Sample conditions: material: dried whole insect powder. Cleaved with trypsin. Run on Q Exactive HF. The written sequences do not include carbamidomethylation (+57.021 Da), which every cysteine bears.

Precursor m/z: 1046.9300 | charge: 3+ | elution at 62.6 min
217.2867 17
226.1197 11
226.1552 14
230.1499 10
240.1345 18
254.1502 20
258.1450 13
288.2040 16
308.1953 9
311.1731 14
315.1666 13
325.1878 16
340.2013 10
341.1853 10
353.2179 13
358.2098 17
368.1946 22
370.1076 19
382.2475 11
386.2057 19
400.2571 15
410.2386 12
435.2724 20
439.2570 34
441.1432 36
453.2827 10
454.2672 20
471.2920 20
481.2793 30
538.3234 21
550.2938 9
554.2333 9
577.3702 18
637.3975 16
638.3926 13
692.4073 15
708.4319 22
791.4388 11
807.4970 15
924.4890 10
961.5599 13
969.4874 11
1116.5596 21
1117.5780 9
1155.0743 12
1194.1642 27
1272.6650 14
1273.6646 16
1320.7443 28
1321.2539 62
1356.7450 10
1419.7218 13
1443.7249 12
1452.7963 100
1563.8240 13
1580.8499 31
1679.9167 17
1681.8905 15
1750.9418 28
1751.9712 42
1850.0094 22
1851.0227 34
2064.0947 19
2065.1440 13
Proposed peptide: GSLGLAPGVPIIDVVAVQPSGTSKVFVDFLR
P(correct): 90%
Other possibilities: none close
Elemental formula: C145H236N36O41 | Calculated monoisotopic mass: 3137.7489 Da | Cleavages seen: 14 of 30 | Precursor neutral mass: 3137.768 Da | Residues whose order the peaks leave open: G1-L3, L5-A6, P7-V9, P10-I12, D13-V14, P19-F26, L30-R31
Interpreted peaks:
1452.80,y13
1321.25,y25^2+i
439.26,y7-H2O^2
1851.02,y17+i
1580.85,y14
481.28,b6-H2O
1750.94,y16
1320.74,y25^2
1194.16,y22^2
1850.01,y17
538.32,int. PIIDV
435.27,y3
254.15,int. PGV
2064.09,y19
240.13,b3-H2O
577.37,int. PGVPII
1679.92,y15
325.19,y5^2
288.20,y2
637.40,int. PIIDVV
258.15,b3
1563.82,y14-NH3
315.17,b4
410.24,b5-H2O
226.12,int. APG
230.15,a3
550.29,y4